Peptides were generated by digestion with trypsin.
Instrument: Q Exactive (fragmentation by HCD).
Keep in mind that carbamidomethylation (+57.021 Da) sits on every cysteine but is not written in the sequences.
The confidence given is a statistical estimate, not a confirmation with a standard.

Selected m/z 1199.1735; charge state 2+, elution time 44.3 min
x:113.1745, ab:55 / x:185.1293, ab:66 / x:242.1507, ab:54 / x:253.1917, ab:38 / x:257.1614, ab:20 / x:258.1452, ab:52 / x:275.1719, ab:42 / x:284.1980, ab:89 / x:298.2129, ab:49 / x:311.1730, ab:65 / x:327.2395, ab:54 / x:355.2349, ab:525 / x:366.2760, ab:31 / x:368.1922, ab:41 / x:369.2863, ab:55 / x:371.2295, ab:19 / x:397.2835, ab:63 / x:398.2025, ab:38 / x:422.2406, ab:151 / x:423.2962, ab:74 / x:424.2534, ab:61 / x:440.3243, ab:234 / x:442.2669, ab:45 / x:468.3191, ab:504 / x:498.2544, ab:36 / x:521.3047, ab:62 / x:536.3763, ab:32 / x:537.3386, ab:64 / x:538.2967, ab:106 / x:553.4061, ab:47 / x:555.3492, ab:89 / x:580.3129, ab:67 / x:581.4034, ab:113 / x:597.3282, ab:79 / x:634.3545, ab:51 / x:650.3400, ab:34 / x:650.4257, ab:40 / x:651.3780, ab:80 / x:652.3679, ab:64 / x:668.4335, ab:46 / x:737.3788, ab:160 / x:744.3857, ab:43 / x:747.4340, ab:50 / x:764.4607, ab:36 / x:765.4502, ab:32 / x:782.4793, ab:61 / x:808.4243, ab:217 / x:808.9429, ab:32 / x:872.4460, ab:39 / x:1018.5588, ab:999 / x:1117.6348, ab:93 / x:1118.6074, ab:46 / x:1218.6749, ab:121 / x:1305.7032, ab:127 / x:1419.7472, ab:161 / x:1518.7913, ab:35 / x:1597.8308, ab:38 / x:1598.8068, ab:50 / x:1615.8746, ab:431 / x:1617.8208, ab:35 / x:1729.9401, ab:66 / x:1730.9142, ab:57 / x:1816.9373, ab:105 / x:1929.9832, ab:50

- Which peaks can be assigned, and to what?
  275.1719 [y2] | 422.2406 [y3] | 521.3047 [y4] | 737.3788 [y6] | 808.4243 [y7] | 1018.5588 [y9] | 1117.6348 [y10] | 1218.6749 [y11] | 1305.7032 [y12] | 1419.7472 [y13] | 1615.8746 [y15] | 1729.9401 [y16] | 1816.9373 [y17] | 185.1293 [b2] | 298.2129 [b3] | 355.2349 [b4] | 468.3191 [b5] | 581.4034 [b6] | 668.4335 [b7] | 782.4793 [b8] | 257.1614 [y2-H2O] | 258.1452 [y2-NH3] | 650.4257 [b7-H2O] | 764.4607 [b8-H2O] | 765.4502 [b8-NH3] | 327.2395 [a4] | 440.3243 [a5] | 553.4061 [a6] | 284.1980 [LIG internal] | 311.1730 [NPV internal] | 371.2295 [GIIS internal] | 397.2835 [LIGI internal] | 398.2025 [SNPV internal] | 498.2544 [PIASE internal] | 597.3282 [PIASEV internal]

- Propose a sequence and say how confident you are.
  * ALIGIISNPVNSTVPIASEVFQK | 99%